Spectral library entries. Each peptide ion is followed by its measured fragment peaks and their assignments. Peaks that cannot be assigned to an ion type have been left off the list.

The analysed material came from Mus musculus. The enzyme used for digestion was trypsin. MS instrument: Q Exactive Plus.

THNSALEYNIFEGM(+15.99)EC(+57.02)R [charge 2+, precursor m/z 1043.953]
239.1133	100	b2
335.1477	19	y2
353.1559	23	b3
440.1884	11	b4
493.2185	15	b5-H2O
511.2254	20	b5
604.2494	9	y5-CH4SO
624.3124	10	b6
668.2518	8	y5
753.3602	8	b7
944.3524	11	y7
1107.4895	9	y9-CH4SO
1171.4805	10	y9
1334.5502	21	y10
1399.5912	25	y11-CH4SO
1463.5947	18	y11
1512.6730	17	y12-CH4SO
1576.6635	20	y12
1670.7456	18	y14-CH4SO
1734.7617	8	y14
1735.7208	8	b15-NH3
1784.7941	26	y15-CH4SO
1848.7836	19	y15
Estimated probability: 0.99

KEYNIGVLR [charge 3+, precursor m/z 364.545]
84.0447	3	immonium E-H2O
84.0813	24	immonium K-NH3
86.0969	100	immonium L/I
87.0558	2	immonium N
112.0869	3	immonium R-NH3
136.0756	17	immonium Y
157.1082	2	y1-H2O
158.0918	6	y1-NH3
175.1188	24	y1
240.1343	6	b2-H2O
258.1420	2	b2
271.1751	3	y2-NH3
288.2024	21	y2
387.2698	9	y3
421.2061	3	b3
444.2919	37	y4
518.2234	20	b4-NH3
535.2507	6	b4
Estimated probability: 0.99